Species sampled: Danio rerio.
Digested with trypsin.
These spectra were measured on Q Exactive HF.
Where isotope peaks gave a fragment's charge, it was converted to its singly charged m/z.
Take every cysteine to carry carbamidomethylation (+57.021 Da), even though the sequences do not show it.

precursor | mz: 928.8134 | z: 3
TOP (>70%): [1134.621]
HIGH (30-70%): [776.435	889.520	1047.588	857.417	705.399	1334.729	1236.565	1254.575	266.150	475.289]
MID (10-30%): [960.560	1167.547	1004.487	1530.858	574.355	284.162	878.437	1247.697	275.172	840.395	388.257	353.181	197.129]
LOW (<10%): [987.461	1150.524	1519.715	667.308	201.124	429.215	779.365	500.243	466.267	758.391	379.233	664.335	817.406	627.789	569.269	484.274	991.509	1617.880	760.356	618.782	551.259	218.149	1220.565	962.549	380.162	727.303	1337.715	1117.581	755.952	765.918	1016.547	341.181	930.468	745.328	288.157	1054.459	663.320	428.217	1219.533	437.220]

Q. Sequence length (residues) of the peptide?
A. 29 residues in total.

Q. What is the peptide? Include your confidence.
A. ISGGNASGNVFYSPVSISSALAMVSLGAK (almost certain)

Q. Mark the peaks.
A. 218.149 -> y2+; 275.172 -> y3+; 388.257 -> y4+; 475.289 -> y5+; 574.355 -> y6+; 705.399 -> y7+; 776.435 -> y8+; 889.520 -> y9+; 960.560 -> y10+; 1047.588 -> y11+; 1134.621 -> y12+; 1247.697 -> y13+; 1334.729 -> y14+; 1530.858 -> y16+; 1617.880 -> y17+; 201.124 -> b2+; 429.215 -> b5+; 500.243 -> b6+; 857.417 -> b10+; 1004.487 -> b11+; 1167.547 -> b12+; 1254.575 -> b13+; 1117.581 -> y12-NH3+; 569.269 -> b7-H2O+; 840.395 -> b10-NH3+; 987.461 -> b11-NH3+; 1150.524 -> b12-NH3+; 1236.565 -> b13-H2O+; 1519.715 -> b16-H2O+; 197.129 -> PV internal; 266.150 -> SPV-H2O internal; 284.162 -> SPV internal; 288.157 -> SIS internal; 484.274 -> PVSIS internal

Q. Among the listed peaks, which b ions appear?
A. b2, b5, b6, b10, b11, b12 and b13.

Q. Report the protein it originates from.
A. Serpin B6 (zgc:173729, A7MCE3), residues 19 to 47; number of other genes with the same peptide: 3.

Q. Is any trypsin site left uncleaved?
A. Zero.